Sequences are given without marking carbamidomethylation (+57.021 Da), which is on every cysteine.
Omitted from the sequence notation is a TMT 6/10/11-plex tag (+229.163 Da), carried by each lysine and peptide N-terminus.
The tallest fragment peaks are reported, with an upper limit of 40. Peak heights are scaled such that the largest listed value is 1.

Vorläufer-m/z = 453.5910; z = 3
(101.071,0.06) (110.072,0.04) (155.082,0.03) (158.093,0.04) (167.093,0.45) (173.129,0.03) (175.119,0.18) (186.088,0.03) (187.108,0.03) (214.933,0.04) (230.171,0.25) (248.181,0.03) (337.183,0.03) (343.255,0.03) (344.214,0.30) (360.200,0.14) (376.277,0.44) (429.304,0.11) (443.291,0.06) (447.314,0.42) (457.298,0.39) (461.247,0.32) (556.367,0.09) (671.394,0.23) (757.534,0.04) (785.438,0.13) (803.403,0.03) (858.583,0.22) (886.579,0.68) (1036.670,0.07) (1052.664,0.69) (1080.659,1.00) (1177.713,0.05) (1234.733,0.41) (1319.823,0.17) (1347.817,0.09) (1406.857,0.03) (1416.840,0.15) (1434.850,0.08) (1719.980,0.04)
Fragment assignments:
mz,ion
175.119,y1 +R
360.200,y3 +GQ
461.247,y4 +T
803.403,y7 +DNI
344.214,b1 +N
457.298,b2 +L
556.367,b3 +V
671.394,b4 +D
785.438,b5 +N
158.093,y1-NH3
429.304,a2
101.071,Q immonium
230.171,intact tag
Likeliest peptide: NLVDNITGQR - near certain
Calculated mass: 1357.7517 Da
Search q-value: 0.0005
Source protein: Plectin (PLEC, Q15149)
Residues whose order the peaks leave open: G8-Q9

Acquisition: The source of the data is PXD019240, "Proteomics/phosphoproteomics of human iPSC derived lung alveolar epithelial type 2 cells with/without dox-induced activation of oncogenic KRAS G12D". Organism: Homo sapiens. Conditions of this sample: strain: iPSC line with NKX2-1 GFP and SFTPC tdTomato reporters; material: iPSC-derived alveolar epithelial type 2 cells; genotype: doxycycline-inducible KRAS G12D in AAVS1; extract: whole proteome; tmt mix: doxycycline vs vehicle. enzyme=trypsin. Data acquired on Q Exactive HF-X. The software merged each recognised isotope cluster into one peak at charge 1.